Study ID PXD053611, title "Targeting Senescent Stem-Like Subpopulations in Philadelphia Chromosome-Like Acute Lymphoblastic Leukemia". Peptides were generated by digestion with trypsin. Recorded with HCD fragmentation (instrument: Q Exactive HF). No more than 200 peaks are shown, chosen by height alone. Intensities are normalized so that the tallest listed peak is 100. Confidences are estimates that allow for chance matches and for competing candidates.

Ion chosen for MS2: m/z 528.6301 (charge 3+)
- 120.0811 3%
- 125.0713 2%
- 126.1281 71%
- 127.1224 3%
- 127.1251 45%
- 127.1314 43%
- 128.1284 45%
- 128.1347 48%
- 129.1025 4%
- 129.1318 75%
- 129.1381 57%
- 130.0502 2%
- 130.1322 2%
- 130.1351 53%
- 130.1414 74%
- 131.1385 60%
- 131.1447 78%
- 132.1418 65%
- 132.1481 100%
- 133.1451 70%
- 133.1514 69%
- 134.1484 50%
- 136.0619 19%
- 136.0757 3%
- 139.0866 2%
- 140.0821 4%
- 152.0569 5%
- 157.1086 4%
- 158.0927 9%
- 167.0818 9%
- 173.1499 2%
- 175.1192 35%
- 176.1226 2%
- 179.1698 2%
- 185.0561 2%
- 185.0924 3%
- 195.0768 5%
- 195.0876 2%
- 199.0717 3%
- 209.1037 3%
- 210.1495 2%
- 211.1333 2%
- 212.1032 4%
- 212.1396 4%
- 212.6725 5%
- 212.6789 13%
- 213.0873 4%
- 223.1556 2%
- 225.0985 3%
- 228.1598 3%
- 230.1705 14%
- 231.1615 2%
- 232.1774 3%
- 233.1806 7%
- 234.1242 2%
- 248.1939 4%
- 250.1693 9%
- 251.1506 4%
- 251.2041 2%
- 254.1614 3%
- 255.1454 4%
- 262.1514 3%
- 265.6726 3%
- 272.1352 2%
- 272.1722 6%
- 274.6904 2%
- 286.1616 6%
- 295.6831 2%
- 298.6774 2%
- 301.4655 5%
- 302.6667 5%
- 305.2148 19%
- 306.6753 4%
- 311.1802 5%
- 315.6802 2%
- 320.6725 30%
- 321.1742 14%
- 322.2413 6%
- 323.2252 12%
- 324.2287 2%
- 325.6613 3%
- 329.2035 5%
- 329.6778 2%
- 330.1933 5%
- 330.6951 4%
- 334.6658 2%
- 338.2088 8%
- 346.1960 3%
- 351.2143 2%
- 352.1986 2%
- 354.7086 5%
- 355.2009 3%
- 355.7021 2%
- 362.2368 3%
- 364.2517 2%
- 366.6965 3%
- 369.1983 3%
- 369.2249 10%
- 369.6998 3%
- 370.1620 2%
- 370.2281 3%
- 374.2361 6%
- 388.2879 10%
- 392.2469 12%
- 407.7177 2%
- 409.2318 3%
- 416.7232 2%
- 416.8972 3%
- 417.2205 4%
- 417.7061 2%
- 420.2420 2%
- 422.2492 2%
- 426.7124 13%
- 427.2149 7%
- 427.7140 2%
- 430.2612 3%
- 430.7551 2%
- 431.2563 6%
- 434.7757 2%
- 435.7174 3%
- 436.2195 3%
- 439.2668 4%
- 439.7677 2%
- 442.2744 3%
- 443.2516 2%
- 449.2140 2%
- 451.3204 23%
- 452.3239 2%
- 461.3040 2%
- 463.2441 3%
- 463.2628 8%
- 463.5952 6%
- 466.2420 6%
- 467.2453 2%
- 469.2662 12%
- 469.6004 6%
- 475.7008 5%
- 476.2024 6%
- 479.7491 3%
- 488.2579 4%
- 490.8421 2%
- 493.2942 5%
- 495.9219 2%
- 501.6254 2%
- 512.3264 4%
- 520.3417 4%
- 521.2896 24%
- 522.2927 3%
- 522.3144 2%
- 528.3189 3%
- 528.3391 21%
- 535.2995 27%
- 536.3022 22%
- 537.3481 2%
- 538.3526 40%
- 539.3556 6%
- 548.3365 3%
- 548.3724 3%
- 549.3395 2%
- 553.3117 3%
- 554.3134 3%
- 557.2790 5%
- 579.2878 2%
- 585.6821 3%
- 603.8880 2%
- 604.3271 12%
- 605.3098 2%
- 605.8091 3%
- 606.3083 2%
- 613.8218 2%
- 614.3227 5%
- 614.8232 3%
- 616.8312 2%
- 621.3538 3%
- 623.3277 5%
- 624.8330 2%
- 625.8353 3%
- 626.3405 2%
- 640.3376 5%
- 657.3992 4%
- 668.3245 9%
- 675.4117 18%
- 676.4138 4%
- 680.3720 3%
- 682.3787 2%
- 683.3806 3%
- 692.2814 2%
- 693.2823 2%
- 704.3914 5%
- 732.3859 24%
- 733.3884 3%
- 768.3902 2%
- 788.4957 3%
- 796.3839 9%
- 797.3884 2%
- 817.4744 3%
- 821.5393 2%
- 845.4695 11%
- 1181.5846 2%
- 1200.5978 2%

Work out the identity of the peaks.
y1 (451.3204), y2 (538.3526), y3 (675.4117), y3++ (338.2088), y4 (788.4957), y6+++ (355.2009), b1 (392.2469), b2 (521.2896), b3 (668.3245), b4 (796.3839), y2-H2O (520.3417), y3-H2O (657.3992), y3-H2O++ (329.2035), b3-CH4SO (604.3271), b4-CH4SO (732.3859), b5-CH4SO (845.4695), a1 (364.2517), a2 (493.2942), a4 (768.3902), int. QIHS (466.2420), cleaved tag (305.2148), reporter (126.1281), reporter (127.1224), reporter (127.1251), reporter (127.1314), reporter (128.1284), reporter (128.1347), reporter (129.1318), reporter (129.1381), reporter (130.1322), reporter (130.1351), reporter (130.1414), reporter (131.1385), reporter (131.1447), reporter (132.1418), reporter (132.1481), reporter (133.1451), reporter (133.1514), reporter (134.1484), y1 M+1 (452.3239), int. QIHS M+1 (467.2453), b2 M+1 (522.2927), y2 M+1 (539.3556), y3 M+1 (676.4138), b4-CH4SO M+1 (733.3884), b4 M+1 (797.3884)

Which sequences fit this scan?
[+304.2071]-SEM[+15.9949]QIHSK[+304.2071]
How sure: confident
Other contenders: none